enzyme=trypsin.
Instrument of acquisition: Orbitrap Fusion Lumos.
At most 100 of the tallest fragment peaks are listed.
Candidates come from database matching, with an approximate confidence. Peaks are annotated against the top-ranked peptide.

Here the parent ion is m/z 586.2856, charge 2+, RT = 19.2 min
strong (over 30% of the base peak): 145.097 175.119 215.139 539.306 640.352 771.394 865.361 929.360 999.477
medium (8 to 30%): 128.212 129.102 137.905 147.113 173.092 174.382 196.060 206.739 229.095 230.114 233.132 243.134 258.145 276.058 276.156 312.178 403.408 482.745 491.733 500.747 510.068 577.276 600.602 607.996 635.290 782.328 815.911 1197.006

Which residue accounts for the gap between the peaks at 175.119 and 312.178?
The step is 137.059; histidine (H) has residue mass 137.059 and matches it.

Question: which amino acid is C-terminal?
Arginine [R].

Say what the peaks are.
| m/z | ion |
|---|---|
| 145.10 | a2 |
| 173.09 | b2 |
| 175.12 | y1 |
| 229.10 | GGN internal |
| 230.11 | b3 |
| 312.18 | y2 |
| 491.73 | y9-NH3^2 |
| 539.31 | y4 |
| 577.28 | parent-H2O^2 |
| 640.35 | y5 |
| 771.39 | y6 |
| 999.48 | y9 |

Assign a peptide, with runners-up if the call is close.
{"TAGGNMTVQHR": "near certain, 99%"}

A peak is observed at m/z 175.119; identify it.
You are looking at y1 at m/z 175.119, which corresponds to the last residue (R), charge 1+.

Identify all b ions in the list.
b2 and b3.

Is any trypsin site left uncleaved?
No site was missed.